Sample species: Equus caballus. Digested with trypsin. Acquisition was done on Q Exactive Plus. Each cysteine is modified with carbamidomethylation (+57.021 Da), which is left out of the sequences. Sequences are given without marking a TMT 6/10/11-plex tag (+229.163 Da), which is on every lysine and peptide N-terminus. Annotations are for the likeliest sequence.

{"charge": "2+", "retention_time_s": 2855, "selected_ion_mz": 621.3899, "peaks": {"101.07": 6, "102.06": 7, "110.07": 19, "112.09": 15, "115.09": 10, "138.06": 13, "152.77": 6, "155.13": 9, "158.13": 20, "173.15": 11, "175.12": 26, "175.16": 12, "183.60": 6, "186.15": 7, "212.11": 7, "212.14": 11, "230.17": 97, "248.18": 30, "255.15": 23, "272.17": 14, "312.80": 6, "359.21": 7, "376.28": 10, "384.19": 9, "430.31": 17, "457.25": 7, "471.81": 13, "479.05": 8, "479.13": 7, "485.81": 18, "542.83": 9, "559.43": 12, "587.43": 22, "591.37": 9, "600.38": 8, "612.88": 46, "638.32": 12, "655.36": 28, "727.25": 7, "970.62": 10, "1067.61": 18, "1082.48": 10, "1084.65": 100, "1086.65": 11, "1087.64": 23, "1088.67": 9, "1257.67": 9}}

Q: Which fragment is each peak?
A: y1 at 175.12 | y2 at 272.17 | y4 at 457.25 | y6 at 655.36 | b1 at 587.43 | b5 at 970.62 | b5^2 at 485.81 | y2-17 at 255.15 | y6-17 at 638.32 | a1 at 559.43 | precursor-17^2 at 612.88 | internal PTGQ at 384.19 | imm(Q) at 101.07 | imm(R-17) at 112.09 | tag ion at 230.17

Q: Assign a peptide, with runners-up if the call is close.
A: KPTGQPR
How sure: probable

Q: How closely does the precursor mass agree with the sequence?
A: Calculated m/z 621.3902 implies an error of -0.4 ppm.

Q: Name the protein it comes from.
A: Ig-like domain-containing protein (H9GZT5), residues 313 to 319; the same sequence is also encoded elsewhere (other genes: 2).

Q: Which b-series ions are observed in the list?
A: b1 and b5.